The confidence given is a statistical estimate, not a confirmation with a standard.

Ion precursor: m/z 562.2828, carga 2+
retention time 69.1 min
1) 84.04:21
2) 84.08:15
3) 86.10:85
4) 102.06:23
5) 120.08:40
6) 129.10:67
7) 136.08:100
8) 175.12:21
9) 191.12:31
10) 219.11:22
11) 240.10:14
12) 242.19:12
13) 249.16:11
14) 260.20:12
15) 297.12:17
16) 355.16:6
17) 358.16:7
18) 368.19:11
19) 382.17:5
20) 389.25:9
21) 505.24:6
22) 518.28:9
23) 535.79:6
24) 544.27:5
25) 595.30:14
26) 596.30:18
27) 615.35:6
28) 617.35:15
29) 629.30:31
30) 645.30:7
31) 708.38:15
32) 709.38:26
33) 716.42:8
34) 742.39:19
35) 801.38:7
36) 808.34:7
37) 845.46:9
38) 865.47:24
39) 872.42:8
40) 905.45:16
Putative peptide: AFYLGYFSR (prob. 99%)
Modifications: none; Monoisotopic mass: 1122.5498 Da; Backbone bonds with an ion: 4 of 8; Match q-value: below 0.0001; Protein match: A-kinase anchor protein 17B (Akap17b, A2A3V1); Protein positions: 888-896; Species: Mus musculus
Peaks accounted for:
| m/z | ion |
|---|---|
| 175.12 | y1 |
| 629.30 | y5 |
| 742.39 | y6 |
| 905.45 | y7 |
| 219.11 | b2 |
| 382.17 | b3 |
| 191.12 | a2 |
| 86.10 | Imm-L/I |
| 120.08 | Imm-F |
| 136.08 | Imm-Y |

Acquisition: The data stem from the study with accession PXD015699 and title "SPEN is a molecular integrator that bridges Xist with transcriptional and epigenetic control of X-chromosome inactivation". Sample origin: Mus musculus. Sample conditions: material: nuclear extract; extract: GFP-trap immunoprecipitate. Proteins were digested with trypsin. The peptide ions were fragmented by HCD; the mass spectrometer was Q Exactive HF-X.